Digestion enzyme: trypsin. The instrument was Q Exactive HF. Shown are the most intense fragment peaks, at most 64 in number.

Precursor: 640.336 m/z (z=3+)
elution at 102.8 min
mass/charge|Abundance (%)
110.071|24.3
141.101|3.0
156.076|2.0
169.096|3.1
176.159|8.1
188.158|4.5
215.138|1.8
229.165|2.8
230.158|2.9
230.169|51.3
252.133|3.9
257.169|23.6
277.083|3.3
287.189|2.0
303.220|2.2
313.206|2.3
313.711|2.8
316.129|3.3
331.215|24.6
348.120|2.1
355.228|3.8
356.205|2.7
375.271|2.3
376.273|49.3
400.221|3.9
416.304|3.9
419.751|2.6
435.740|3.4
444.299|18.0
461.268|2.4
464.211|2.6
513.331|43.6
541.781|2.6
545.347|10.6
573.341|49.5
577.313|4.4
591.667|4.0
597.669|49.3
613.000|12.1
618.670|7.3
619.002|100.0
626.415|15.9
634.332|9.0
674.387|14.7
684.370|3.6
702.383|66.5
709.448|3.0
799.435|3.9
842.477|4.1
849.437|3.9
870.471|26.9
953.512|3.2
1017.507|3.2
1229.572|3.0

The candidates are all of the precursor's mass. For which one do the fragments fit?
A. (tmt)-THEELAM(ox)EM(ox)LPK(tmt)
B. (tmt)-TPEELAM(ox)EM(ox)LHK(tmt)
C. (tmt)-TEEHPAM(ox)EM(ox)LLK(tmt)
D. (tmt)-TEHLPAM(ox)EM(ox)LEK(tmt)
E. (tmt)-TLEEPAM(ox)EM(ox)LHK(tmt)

Chosen: E ((tmt)-TLEEPAM(ox)EM(ox)LHK(tmt)). In terms of matched b and y ions, the counts are 2 for A, 9 for B, 2 for C, 2 for D and 12 for E.

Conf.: 99%
Fragment ions:
110.071 → imm(H)
141.101 → int. PA-CO
169.096 → int. PA
230.169 → tag ion
257.169 → y2++
277.083 → int. M(ox)E
303.220 → a1
313.711 → y3++
316.129 → int. PAM(ox)
331.215 → b1
348.120 → int. AM(ox)E
376.273 → y1
416.304 → a2
444.299 → b2
513.331 → y2
545.347 → a3
573.341 → b3
619.002 → parent-CH4SO+++
626.415 → y3
634.332 → parent-H2O+++
674.387 → a4
684.370 → b4-H2O
702.383 → b4
709.448 → y4-CH4SO
799.435 → b5
842.477 → a6
870.471 → b6
953.512 → b7-CH4SO
1017.507 → b7